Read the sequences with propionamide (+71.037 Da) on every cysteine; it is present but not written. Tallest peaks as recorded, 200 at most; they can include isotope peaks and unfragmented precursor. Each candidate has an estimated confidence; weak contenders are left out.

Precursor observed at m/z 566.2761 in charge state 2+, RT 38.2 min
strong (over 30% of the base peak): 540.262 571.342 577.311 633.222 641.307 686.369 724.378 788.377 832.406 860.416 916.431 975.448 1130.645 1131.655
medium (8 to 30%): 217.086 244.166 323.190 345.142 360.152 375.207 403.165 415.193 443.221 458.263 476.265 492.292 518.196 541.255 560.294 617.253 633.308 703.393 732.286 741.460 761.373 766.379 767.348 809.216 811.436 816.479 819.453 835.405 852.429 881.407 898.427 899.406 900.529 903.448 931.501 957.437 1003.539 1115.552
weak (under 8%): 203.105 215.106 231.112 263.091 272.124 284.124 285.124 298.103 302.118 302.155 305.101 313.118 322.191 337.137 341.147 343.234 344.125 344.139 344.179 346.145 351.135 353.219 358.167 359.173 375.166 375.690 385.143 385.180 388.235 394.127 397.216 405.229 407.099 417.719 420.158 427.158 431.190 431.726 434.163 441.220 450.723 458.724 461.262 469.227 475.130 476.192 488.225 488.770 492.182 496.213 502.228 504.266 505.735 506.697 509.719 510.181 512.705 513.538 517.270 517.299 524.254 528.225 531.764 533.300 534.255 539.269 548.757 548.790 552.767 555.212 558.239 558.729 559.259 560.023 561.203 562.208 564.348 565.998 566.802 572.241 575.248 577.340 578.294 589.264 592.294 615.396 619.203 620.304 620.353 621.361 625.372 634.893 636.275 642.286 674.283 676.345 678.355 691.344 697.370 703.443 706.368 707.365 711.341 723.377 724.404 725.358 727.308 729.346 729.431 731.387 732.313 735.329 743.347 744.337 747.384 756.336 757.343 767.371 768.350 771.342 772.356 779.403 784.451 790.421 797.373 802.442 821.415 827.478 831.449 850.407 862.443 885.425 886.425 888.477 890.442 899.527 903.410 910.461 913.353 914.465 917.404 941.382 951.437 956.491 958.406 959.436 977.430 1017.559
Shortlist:
#1 GVDCDIDVPK [0.99]
Mods: only the fixed ones
Molecular formula: C47H78N12O18S
Monoisotopic mass: 1130.5278 Da
Mass error: +8.7 ppm
Intensity explained: 13%
Bonds covered: 7 of 9
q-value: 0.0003
Observed mass: 1130.538 Da
Fragment annotation: 244.166 [y2+], 272.124 [b3+], 343.234 [y3+], 458.263 [y4+], 488.225 [y8++], 561.203 [b5+], 571.342 [y5+], 674.283 [b6+], 686.369 [y6+], 860.416 [y7+], 957.437 [y8-H2O+], 958.406 [y8-NH3+], 975.448 [y8+]

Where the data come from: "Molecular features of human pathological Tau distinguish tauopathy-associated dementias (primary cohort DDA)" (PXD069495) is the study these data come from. The material is from Homo sapiens. Sample details: material: cerebral cortex; clinical group: chronic traumatic encephalopathy; extract: sarkosyl-insoluble fraction. Protease: trypsin. The instrument in this experiment was timsTOF Pro.